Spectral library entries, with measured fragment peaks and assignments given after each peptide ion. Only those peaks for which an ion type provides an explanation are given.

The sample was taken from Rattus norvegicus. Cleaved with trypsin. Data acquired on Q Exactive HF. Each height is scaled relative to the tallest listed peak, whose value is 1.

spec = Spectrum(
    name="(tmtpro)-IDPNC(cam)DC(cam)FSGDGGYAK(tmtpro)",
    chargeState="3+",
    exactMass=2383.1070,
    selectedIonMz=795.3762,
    mz_array=[120.081, 136.076, 212.103, 276.065, 305.215, 390.304, 418.299, 451.320, 487.160, 522.357, 533.326, 630.379, 685.421, 742.442, 744.421, 799.464, 904.451, 914.491, 971.512, 1019.482, 1040.528, 1058.545, 1151.513, 1179.509, 1326.577],
    intensity_array=[0.405, 0.245, 0.068, 0.115, 0.200, 0.076, 0.313, 0.730, 0.065, 0.753, 1.000, 0.070, 0.229, 0.159, 0.481, 0.306, 0.223, 0.087, 0.199, 0.313, 0.074, 0.196, 0.074, 0.191, 0.065],
    label=["Imm-F", "Imm-Y", "int(PN)", "int(C(cam)D)", "cleaved tag", "a1", "b1", "y1", "int(DPNC(cam))", "y2", "b2", "b3", "y3", "y4", "b4", "y5", "b5", "y6", "y7", "b6", "y8-H2O", "y8", "a7", "b7", "b8"]
)
Posterior probability: 99%

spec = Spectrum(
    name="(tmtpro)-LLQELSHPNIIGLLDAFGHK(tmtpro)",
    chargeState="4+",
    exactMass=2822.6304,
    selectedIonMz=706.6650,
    mz_array=[110.071, 120.081, 167.093, 195.087, 212.103, 305.214, 325.187, 418.298, 438.271, 451.320, 495.292, 531.382, 588.378, 608.377, 645.401, 659.440, 788.484, 792.468, 863.505, 901.568, 970.591, 978.533, 988.600, 1091.616, 1097.664, 1107.650, 1125.658, 1261.721, 1308.760, 1336.753, 1374.807, 1421.843, 1449.839, 1487.889, 1534.927, 1562.922, 1601.932, 1619.943, 1680.971, 1698.985, 1705.032, 1733.027, 1818.028, 1836.044, 1846.114, 1923.078, 1943.126, 1961.140, 2032.176, 2236.268, 2823.638],
    intensity_array=[1.000, 0.301, 0.046, 0.055, 0.245, 0.120, 0.230, 0.163, 0.048, 0.623, 0.051, 0.177, 0.547, 0.058, 0.684, 0.182, 0.473, 0.323, 0.305, 0.288, 0.242, 0.255, 0.509, 0.181, 0.173, 0.185, 0.269, 0.387, 0.061, 0.376, 0.243, 0.361, 0.442, 0.084, 0.055, 0.318, 0.102, 0.659, 0.054, 0.394, 0.148, 0.431, 0.065, 0.060, 0.098, 0.046, 0.043, 0.490, 0.167, 0.068, 0.406],
    label=["Imm-H", "Imm-F", "int(GH-CO)", "int(GH)", "int(PN)", "cleaved tag", "int(PNI)", "b1", "int(PNII)", "y1", "int(PNIIG)", "b2", "y2", "int(PNIIGL)", "y3", "b3", "b4", "y4", "y5", "b5", "b6-H2O", "y6", "b6", "y7", "a7", "b7-H2O", "b7", "y9", "a9", "b9", "y10", "a10", "b10", "y11", "a11", "b11", "y12", "b12", "y13-H2O", "y13", "a13", "b13", "y14-H2O", "y14", "b14", "y15", "b15-H2O", "b15", "b16", "b18", "prec"]
)
Posterior probability: 99%

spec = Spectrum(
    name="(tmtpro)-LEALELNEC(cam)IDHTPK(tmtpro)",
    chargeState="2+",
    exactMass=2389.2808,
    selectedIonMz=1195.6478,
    mz_array=[110.071, 305.214, 390.303, 418.298, 451.319, 547.340, 548.372, 618.378, 631.409, 649.420, 703.467, 731.462, 768.468, 786.479, 832.510, 860.504, 901.505, 921.964, 973.588, 1014.589, 1087.630, 1174.620, 1216.673, 1303.663, 1348.709, 1376.705, 1399.683, 1417.706, 1489.788, 1530.789, 1587.789, 1604.815, 1641.818, 1659.831, 1713.877, 1741.874, 1772.916, 1824.913, 1843.943, 1954.988, 1972.996],
    intensity_array=[0.046, 0.076, 0.058, 0.157, 0.096, 0.162, 1.000, 0.192, 0.029, 0.238, 0.033, 0.217, 0.082, 0.267, 0.030, 0.335, 0.113, 0.043, 0.185, 0.037, 0.115, 0.070, 0.138, 0.042, 0.030, 0.095, 0.026, 0.081, 0.061, 0.081, 0.024, 0.240, 0.022, 0.059, 0.091, 0.181, 0.038, 0.072, 0.075, 0.023, 0.040],
    label=["Imm-H", "cleaved tag", "a1", "b1", "y1", "b2", "y2", "b3", "y3-H2O", "y3", "a4", "b4", "y4-H2O", "y4", "a5", "b5", "y5", "b13 2+", "b6", "y6", "b7", "y7", "b8", "y8", "a9", "b9", "y9-H2O", "y9", "b10", "y10", "b11-NH3", "b11", "y11-H2O", "y11", "a12", "b12", "y12", "b13-H2O", "y13", "y14-H2O", "y14"]
)
Posterior probability: 99%

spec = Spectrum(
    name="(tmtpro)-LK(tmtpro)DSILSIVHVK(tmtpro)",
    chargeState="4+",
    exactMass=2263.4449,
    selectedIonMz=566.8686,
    mz_array=[110.071, 209.140, 237.135, 305.215, 418.299, 451.320, 550.389, 687.448, 786.516, 965.628, 986.635, 1034.649, 1052.661, 1137.748, 1147.734, 1165.744, 1250.837, 1278.828, 1337.865, 1347.850, 1365.860, 1450.950, 1460.934, 1478.945, 1578.013, 1715.073, 2264.448],
    intensity_array=[0.700, 0.089, 0.114, 0.088, 0.064, 0.746, 0.588, 0.715, 0.171, 0.164, 0.044, 0.067, 0.340, 0.152, 0.032, 0.562, 0.032, 0.453, 0.091, 0.746, 1.000, 0.116, 0.376, 0.273, 0.269, 0.047, 0.229],
    label=["Imm-H", "int(VH-CO)", "int(VH)", "cleaved tag", "b1", "y1", "y2", "y3", "y4", "b3", "y6", "b4-H2O", "b4", "a5", "b5-H2O", "b5", "a6", "b6", "a7", "b7-H2O", "b7", "a8", "b8-H2O", "b8", "b9", "b10", "prec"]
)
Posterior probability: 99%

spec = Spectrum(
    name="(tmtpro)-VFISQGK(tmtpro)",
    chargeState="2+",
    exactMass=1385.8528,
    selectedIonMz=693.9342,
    mz_array=[120.081, 305.214, 376.288, 404.283, 451.320, 508.341, 523.356, 551.351, 619.374, 636.400, 636.441, 664.435, 723.432, 733.458, 751.467, 836.516, 851.532, 861.515, 879.525, 936.547, 983.585, 1386.860],
    intensity_array=[0.045, 0.260, 0.214, 0.516, 0.159, 0.271, 0.058, 0.445, 0.049, 0.122, 0.079, 0.307, 0.477, 0.030, 0.159, 0.168, 0.026, 0.062, 0.114, 0.066, 0.357, 1.000],
    label=["Imm-F", "cleaved tag", "a1", "b1", "y1", "y2", "a2", "b2", "y3-NH3", "y3", "a3", "b3", "y4", "b4-H2O", "b4", "y5", "a5", "b5-H2O", "b5", "b6", "y6", "prec"]
)
Posterior probability: 99%

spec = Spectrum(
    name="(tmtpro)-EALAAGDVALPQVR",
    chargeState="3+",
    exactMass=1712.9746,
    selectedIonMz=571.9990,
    mz_array=[115.086, 143.081, 171.113, 175.119, 200.103, 226.118, 244.093, 272.124, 305.214, 315.130, 325.187, 343.161, 402.246, 434.257, 477.299, 482.272, 499.299, 505.294, 590.383, 595.356, 600.367, 612.383, 618.378, 661.421, 683.421, 689.415, 760.452, 782.488, 817.474, 897.515, 932.500, 954.536, 1025.574, 1031.568, 1096.612, 1102.608],
    intensity_array=[0.065, 0.051, 0.024, 0.141, 0.024, 0.141, 0.164, 0.032, 0.055, 0.080, 0.059, 0.030, 0.031, 0.127, 0.029, 0.198, 0.903, 0.467, 0.076, 0.027, 0.025, 0.366, 0.904, 0.033, 0.968, 1.000, 0.211, 0.256, 0.096, 0.127, 0.712, 0.247, 0.083, 0.036, 0.025, 0.039],
    label=["int(AA-CO)", "int(AA)", "int(VA)", "y1", "int(AAG)", "int(PQ)", "int(AGD)", "int(GDV)", "cleaved tag", "int(AAGD)", "int(PQV)", "int(AGDV)", "y3", "b1", "a2", "y4-NH3", "y4", "b2", "a3", "y5-NH3", "b3-H2O", "y5", "b3", "a4", "y6", "b4", "b5", "y7", "b6", "y8", "b7", "y9", "y10", "b8", "y11", "b9"]
)
Posterior probability: 99%